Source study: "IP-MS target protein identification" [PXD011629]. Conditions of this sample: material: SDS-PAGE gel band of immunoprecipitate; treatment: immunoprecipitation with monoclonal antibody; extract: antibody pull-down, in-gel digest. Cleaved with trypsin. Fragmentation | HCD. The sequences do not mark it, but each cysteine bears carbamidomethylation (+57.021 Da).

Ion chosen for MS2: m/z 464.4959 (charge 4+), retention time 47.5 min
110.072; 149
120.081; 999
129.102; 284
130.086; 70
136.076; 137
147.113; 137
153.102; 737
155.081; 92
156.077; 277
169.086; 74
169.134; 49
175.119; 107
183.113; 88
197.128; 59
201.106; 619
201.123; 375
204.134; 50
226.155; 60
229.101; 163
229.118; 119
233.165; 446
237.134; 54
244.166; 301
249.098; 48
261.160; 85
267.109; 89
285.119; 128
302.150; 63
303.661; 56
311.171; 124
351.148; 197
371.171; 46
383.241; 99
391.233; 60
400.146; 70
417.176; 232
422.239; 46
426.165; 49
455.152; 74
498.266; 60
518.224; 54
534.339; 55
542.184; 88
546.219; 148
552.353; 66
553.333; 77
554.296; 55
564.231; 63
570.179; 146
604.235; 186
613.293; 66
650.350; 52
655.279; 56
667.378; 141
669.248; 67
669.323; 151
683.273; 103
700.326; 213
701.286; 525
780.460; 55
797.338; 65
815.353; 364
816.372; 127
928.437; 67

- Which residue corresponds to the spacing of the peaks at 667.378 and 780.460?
  The distance between the peaks is 113.082, which fits the residue mass of leucine or isoleucine (L/I), 113.084.

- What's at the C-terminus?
  K, that is, lysine.

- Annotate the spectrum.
  y1 at 147.113 | y3 at 383.241 | y4 at 498.266 | y5 at 613.293 | y6 at 700.326 | y7 at 815.353 | y8 at 928.437 | b2 at 229.118 | b5 at 553.333 | b6 at 667.378 | b7 at 780.460 | y1-H2O at 129.102 | y1-NH3 at 130.086 | y7-H2O at 797.338 | b6-NH3 at 650.350 | a2 at 201.123 | internal PVN at 311.171 | internal SDDH at 455.152 | Imm-H at 110.072 | Imm-F at 120.081

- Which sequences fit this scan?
  DLKPVNIFLDSDDHVK
Match probability: 99%

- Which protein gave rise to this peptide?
  eIF-2-alpha kinase GCN2 (EIF2AK4, Q9P2K8, Homo sapiens), residues 848 to 863.

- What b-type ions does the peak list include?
  b2, b5, b6 and b7.